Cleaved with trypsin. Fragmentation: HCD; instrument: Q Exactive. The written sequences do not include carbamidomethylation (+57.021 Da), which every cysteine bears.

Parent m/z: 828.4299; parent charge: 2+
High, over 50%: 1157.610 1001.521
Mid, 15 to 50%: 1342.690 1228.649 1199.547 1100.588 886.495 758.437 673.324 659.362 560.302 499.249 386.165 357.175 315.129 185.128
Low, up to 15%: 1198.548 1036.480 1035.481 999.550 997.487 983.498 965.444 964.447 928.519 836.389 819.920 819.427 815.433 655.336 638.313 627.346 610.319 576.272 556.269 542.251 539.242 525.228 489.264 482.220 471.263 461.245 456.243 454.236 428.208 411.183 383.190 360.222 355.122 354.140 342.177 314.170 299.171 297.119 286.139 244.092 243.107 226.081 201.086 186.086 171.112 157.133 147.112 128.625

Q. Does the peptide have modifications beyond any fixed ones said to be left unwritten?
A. Yes, specifically deamidation on N8.

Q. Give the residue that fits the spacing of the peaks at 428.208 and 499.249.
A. The spacing comes out at 71.041. That corresponds to alanine (A), residue mass 71.037.

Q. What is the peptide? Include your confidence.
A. IAENAGVN[Deamidated]GAVVAENVK
Match confidence: 99%

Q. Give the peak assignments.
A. 147.112 [y1], 157.133 [a2], 171.112 [int(AV)], 185.128 [b2], 186.086 [int(NA)], 201.086 [int(AE)], 226.081 [int(EN-H2O)], 243.107 [int(NAG)], 244.092 [int(EN)], 297.119 [int(AEN-H2O)], 314.170 [b3], 315.129 [int(AEN)], 342.177 [int(NAGV)], 360.222 [y3], 386.165 [int(AENA)], 411.183 [b4-NH3], 428.208 [b4], 482.220 [b5-NH3], 489.264 [y4], 499.249 [b5], 539.242 [b6-NH3], 556.269 [b6], 560.302 [y5], 627.346 [a7], 638.313 [b7-NH3], 655.336 [b7], 758.437 [y7], 819.427 [parent-H2O^2+], 819.920 [parent-NH3^2+], 886.495 [y9], 997.487 [b11], 1001.521 [y10], 1100.588 [y11], 1157.610 [y12], 1228.649 [y13], 1342.690 [y14]

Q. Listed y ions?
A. y1, y3, y4, y5, y7, y9, y10, y11, y12, y13 and y14.